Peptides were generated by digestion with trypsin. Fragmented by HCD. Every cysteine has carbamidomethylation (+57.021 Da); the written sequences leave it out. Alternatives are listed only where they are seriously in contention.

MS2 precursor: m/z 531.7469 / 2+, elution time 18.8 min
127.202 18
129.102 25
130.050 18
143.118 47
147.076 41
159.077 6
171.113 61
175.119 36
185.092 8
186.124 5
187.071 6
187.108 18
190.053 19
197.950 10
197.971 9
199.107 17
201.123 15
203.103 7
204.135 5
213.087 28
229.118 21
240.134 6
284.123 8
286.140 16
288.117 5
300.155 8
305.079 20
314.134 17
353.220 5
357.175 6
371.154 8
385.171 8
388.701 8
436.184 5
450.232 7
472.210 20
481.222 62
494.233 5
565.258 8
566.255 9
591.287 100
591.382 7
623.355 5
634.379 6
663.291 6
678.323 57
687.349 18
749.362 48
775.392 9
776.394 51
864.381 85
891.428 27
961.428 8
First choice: TPDASPFGDR (confidence 99%)
Modifications: none
Molecular formula: C45H67N13O17
Calculated mass: 1061.4778 Da
Matched intensity: 57%
Bonds covered: 7 of 9
Observed mass: 1061.479 Da
Order not fixed by the main ion series: F7-D9
Matched peaks:
mz,ion
159.077,internal AS
171.113,a2
175.119,y1
185.092,internal SP
187.071,internal DA
199.107,b2
213.087,internal PD
284.123,internal PDA
286.140,a3
314.134,b3
357.175,a4
371.154,internal PDAS
385.171,b4
472.210,b5
481.222,y9++
494.233,y4
591.287,y5
678.323,y6
749.362,y7
864.381,y8
961.428,y9